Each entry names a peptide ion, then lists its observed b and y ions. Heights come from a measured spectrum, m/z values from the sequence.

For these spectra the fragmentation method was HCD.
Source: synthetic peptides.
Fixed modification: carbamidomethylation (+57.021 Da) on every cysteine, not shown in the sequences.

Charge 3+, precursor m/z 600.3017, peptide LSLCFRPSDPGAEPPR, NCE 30
175.119	5	y_1
185.116	1	y_3(2+)
201.123	27	b_2
314.207	1	b_3
362.193	31	y_7(2+)
369.224	46	y_3
498.267	9	y_4
511.749	2	y_10(2+)
538.763	4	b_9(2+)
569.304	10	y_5
589.799	12	y_11(2+)
615.800	1	b_11(2+)
626.326	18	y_6
663.333	49	y_12(2+)
723.378	83	y_7
743.349	100	y_13(2+)
777.408	4	b_6
799.891	89	y_14(2+)
843.407	92	y_15(2+)
1022.490	7	y_10
1076.519	19	b_9

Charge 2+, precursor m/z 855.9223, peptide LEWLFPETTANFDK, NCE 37
147.113	8	y_1
243.134	64	b_2
262.140	12	y_2
409.208	19	y_3
429.213	84	b_3
511.743	8	y_9(2+)
523.251	33	y_4
542.297	14	b_4
585.277	4	y_10(2+)
594.288	27	y_5
695.336	20	y_6
796.384	29	y_7
925.426	11	y_8
1022.479	100	y_9
1169.547	30	y_10
1282.631	7	y_11

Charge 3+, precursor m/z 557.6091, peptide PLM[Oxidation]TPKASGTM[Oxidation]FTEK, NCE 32
147.113	64	y_1
211.144	77	b_2
276.155	21	y_2
342.691	9	b_6(2+)
358.180	44	b_3
377.203	29	y_3
378.210	17	b_7(2+)
386.681	3	y_6(2+)
415.192	9	y_7(2+)
421.726	5	b_8(2+)
459.227	41	b_4
494.226	5	y_9(2+)
500.760	10	b_10(2+)
524.271	33	y_4
556.280	14	b_5
558.274	45	y_10(2+)
574.278	14	b_11(2+)
606.800	100	y_11(2+)
657.324	51	y_12(2+)
671.307	21	y_5
684.375	14	b_6
730.842	83	y_13(2+)
772.355	13	y_6
787.384	81	y_14(2+)
829.376	36	y_7
916.408	55	y_8
987.445	53	y_9
1000.513	8	b_10
1115.540	8	y_10
1212.593	19	y_11

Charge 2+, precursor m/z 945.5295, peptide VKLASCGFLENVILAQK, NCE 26
147.113	16	y_1
228.171	49	b_2
275.171	50	y_2
341.255	23	b_3
346.208	100	y_3
412.292	31	b_4
459.293	81	y_4
499.324	23	b_5
572.377	41	y_5
610.311	4	b_11(2+)
659.354	24	b_6
659.845	20	b_12(2+)
671.445	12	y_6
716.376	21	b_7
785.488	35	y_7
808.447	7	b_15(2+)
831.948	35	y_15(2+)
863.444	27	b_8
872.477	17	b_16(2+)
895.995	43	y_16(2+)
914.531	37	y_8
976.528	27	b_9
1027.615	43	y_9
1105.571	20	b_10
1174.683	17	y_10
1231.704	49	y_11
1318.682	26	b_12
1391.735	29	y_12
1431.766	35	b_13
1478.767	49	y_13
1544.850	30	b_14
1549.804	35	y_14
1615.888	18	b_15
1662.888	20	y_15

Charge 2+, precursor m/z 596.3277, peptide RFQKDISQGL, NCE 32
132.102	21	y_1
189.123	20	y_2
317.182	18	y_3
394.724	16	b_6(2+)
404.214	13	y_4
432.235	30	b_3
438.240	17	b_7(2+)
502.270	36	b_8(2+)
530.780	21	b_9(2+)
560.330	23	b_4
675.357	100	b_5
788.441	58	b_6
875.473	49	b_7
1003.532	18	b_8
1060.553	11	b_9

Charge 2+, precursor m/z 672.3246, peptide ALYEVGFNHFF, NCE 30
166.086	4	y_1
185.128	66	b_2
313.155	9	y_2
348.192	46	b_3
450.214	39	y_3
477.234	38	b_4
564.257	21	y_4
580.264	5	y_9(2+)
711.325	14	y_5
768.346	100	y_6
867.415	84	y_7
996.457	37	y_8
1031.495	2	b_9
1159.521	38	y_9

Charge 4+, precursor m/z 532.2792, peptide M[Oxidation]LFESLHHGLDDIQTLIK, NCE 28
147.113	13	y_1
187.144	1	y_3(2+)
260.197	11	y_2
261.127	10	b_2
301.697	2	y_5(2+)
358.239	1	y_6(2+)
373.281	7	y_3
408.195	6	b_3
471.215	13	b_12(3+)
474.329	39	y_4
534.750	2	b_9(2+)
591.292	1	b_10(2+)
602.387	41	y_5
622.663	2	y_16(3+)
648.806	5	b_11(2+)
706.319	100	b_12(2+)
715.471	4	y_6
762.861	8	b_13(2+)
795.436	4	y_14(2+)
826.891	4	b_14(2+)
830.498	2	y_7
877.414	2	b_15(2+)
933.491	2	y_16(2+)
945.525	1	y_8

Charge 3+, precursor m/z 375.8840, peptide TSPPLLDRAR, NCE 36
175.119	15	y_1
189.087	10	b_2
201.632	13	y_3(2+)
246.156	10	y_2
315.688	7	y_5(2+)
372.230	17	y_6(2+)
402.257	11	y_3
420.756	100	y_7(2+)
469.283	13	y_8(2+)
512.799	2	y_9(2+)
517.284	3	y_4
630.368	5	y_5
743.452	5	y_6
840.505	6	y_7